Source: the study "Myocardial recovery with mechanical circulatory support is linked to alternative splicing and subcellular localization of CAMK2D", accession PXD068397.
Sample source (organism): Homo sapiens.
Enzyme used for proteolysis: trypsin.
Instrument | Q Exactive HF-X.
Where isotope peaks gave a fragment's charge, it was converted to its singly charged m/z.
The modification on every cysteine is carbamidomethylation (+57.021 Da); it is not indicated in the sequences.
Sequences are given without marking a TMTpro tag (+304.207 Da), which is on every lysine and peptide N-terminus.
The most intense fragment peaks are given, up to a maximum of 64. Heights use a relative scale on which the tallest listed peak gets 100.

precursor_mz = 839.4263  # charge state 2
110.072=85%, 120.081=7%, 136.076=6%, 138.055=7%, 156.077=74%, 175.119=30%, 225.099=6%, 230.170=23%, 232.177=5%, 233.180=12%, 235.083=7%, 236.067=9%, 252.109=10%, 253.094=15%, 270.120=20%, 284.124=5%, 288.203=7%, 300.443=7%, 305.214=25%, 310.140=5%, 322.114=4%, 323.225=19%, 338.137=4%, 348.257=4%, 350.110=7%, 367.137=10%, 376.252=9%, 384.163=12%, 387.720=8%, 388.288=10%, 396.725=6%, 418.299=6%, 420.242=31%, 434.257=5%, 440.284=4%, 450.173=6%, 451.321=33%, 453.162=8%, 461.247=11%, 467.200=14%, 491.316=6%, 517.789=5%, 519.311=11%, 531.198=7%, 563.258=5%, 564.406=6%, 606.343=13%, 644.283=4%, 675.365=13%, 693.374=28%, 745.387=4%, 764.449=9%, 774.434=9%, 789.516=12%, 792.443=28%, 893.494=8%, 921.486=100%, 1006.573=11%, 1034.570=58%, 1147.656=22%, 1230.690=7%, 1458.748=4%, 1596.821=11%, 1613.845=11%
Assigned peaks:
immonium H	110.07
y1	156.08
y2-H2O	252.11
y2-NH3	253.09
y2	270.12
cleaved tag	305.21
y3-NH3	367.14
y3	384.16
b1	420.24
y4-CH4SO	467.20
a2	491.32
b2	519.31
y4	531.20
b3	606.34
y5	644.28
b4-H2O	675.37
b4	693.37
a5	764.45
b5-H2O	774.43
b5	792.44
a6	893.49
b6	921.49
a7	1006.57
b7	1034.57
b8	1147.66
b9-CH4SO	1230.69
Peptide call: DVSSVELLM(ox)NNH
Est. probability: 0.99
Chemical formula: C64[13C]7H117N17[15N]2O25S
Theoretical neutral mass: 1676.8364 Da
Protein match: Spectrin beta chain, non-erythrocytic 1 (SPTBN1, Q01082)
Protein positions: 1942-1953
Organism: Homo sapiens
Observed mass: 1676.838 Da
Residues whose order the peaks leave open: none